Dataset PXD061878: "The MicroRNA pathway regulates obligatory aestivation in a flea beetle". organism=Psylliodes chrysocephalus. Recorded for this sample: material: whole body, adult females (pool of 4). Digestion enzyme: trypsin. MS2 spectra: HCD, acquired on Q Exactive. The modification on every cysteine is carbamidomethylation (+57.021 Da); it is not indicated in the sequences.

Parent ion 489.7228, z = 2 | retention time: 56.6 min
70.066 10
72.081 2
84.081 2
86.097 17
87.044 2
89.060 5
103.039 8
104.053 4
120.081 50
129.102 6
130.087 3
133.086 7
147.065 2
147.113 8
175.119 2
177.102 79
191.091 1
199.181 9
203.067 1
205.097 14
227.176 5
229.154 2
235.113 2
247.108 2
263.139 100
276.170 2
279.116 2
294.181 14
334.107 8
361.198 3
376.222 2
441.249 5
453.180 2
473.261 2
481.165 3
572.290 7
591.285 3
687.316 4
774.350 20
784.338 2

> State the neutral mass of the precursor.
977.431 Da, from (m/z − 1.00728) × 2.

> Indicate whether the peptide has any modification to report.
None to report.

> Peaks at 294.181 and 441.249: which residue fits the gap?
Between the peaks lies a gap of 147.068, matching phenylalanine (F), for which the residue mass is 147.068.

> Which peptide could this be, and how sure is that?
GFSDMFFK
Match probability: 0.99

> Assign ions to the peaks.
mz,ion
84.081,imm K-NH3
104.053,imm M
120.081,imm F
129.102,y1-H2O
130.087,y1-NH3
147.113,y1
177.102,a2
203.067,internal SD
205.097,b2
276.170,y2-H2O
279.116,internal MF
294.181,y2
334.107,internal SDM
441.249,y3
572.290,y4
687.316,y5
774.350,y6

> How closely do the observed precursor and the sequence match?
The m/z calculates to 489.7231, so the error is -0.7 ppm.

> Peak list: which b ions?
b2.

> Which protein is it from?
Ferritin (PSYICH_LOCUS2636, A0A9P0CF50), residues 75 to 82.

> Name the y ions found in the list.
y1, y2, y3, y4, y5 and y6.